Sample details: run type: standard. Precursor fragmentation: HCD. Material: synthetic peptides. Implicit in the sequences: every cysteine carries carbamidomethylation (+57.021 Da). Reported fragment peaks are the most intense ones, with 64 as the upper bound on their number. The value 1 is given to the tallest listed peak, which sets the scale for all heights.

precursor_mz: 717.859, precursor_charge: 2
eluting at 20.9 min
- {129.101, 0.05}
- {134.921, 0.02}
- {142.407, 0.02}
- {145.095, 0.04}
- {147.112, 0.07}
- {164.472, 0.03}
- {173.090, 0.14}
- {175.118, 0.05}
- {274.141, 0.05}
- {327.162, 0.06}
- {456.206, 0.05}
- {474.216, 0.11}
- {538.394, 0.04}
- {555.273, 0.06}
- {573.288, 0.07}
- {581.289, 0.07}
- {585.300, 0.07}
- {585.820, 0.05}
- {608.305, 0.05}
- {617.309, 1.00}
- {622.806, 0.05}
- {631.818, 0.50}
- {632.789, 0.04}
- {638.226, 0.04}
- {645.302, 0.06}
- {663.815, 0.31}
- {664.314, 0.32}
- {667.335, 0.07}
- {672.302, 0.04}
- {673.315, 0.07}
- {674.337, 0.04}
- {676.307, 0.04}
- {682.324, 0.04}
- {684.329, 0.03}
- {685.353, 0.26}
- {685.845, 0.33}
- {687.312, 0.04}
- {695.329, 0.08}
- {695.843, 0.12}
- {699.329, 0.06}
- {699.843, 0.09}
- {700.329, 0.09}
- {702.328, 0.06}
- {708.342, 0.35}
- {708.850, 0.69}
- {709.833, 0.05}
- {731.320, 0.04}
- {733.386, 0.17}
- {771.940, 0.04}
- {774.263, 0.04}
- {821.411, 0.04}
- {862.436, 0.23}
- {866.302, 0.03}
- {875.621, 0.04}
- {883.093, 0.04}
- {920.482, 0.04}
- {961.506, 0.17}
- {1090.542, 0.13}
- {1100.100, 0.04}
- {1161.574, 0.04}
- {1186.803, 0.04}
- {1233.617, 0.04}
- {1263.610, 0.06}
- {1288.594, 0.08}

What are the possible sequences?
1) TATAEVETPKMEK (99%)

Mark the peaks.
- y1-H2O, 129.101
- a2, 145.095
- y1, 147.112
- b2, 173.090
- b3, 274.141
- b4-H2O, 327.162
- b5-H2O, 456.206
- b5, 474.216
- b6-H2O, 555.273
- b6, 573.288
- y10²⁺, 581.289
- y11-H2O²⁺, 622.806
- y11²⁺, 631.818
- y12²⁺, 667.335
- a7, 674.337
- b7-H2O, 684.329
- b7, 702.328
- parent-H2O²⁺, 708.850
- y6, 733.386
- y7, 862.436
- y8, 961.506
- y9, 1090.542
- y10, 1161.574
- b12, 1288.594